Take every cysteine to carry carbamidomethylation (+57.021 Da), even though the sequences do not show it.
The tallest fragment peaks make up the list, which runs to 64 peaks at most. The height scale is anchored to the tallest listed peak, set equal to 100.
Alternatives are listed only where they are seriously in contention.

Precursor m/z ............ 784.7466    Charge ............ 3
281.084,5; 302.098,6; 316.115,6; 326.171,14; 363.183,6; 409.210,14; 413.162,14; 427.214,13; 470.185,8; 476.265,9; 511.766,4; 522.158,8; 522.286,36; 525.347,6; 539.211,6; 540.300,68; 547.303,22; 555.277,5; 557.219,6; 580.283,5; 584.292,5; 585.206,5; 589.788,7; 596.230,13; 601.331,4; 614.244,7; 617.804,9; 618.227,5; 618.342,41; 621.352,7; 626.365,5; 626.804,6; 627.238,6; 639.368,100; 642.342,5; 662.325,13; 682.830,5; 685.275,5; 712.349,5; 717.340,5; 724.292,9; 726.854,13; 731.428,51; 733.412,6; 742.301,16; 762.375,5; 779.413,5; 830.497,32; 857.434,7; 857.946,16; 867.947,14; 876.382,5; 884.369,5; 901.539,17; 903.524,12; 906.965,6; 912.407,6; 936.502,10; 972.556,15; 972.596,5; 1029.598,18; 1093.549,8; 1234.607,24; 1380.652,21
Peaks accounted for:
| m/z | ion |
|---|---|
| 302.098 | internal EDG |
| 326.171 | b3 |
| 363.183 | y3 |
| 409.210 | b4-H2O |
| 413.162 | internal PAED |
| 427.214 | b4 |
| 470.185 | internal PAEDG |
| 476.265 | y4 |
| 522.286 | b5-H2O |
| 540.300 | b5 |
| 547.303 | y5 |
| 557.219 | internal PAEDGS |
| 618.342 | y6 |
| 621.352 | b6-H2O |
| 639.368 | b6 |
| 642.342 | y15-H2O 2+ |
| 731.428 | y7 |
| 830.497 | y8 |
| 857.434 | y19 2+ |
| 901.539 | y9 |
| 906.965 | y20 2+ |
| 936.502 | b9 |
| 972.556 | y10 |
| 1029.598 | y11 |
| 1234.607 | b13-H2O |
| 1380.652 | b15 |
Top candidate: DPITIVPAEDGSGAGAAVIAALSEK
Confidence: 99%
PTMs: none
Calculated mass: 2351.2220 Da
Error: -1.7 ppm
From protein: Hexokinase-1 (HXK1, P04806)
Observed mass: 2351.218 Da
Residues the ladder does not order: D1-I3, P7-E9, D10-A14, S23-K25

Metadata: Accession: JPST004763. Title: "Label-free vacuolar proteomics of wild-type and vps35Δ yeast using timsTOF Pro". Taxonomy: Saccharomyces cerevisiae. The sample: strain: BY4741; material: isolated vacuoles; genotype: vps35 deletion; time: stationary phase. Proteolysis: trypsin. Spectra were acquired on timsTOF Pro.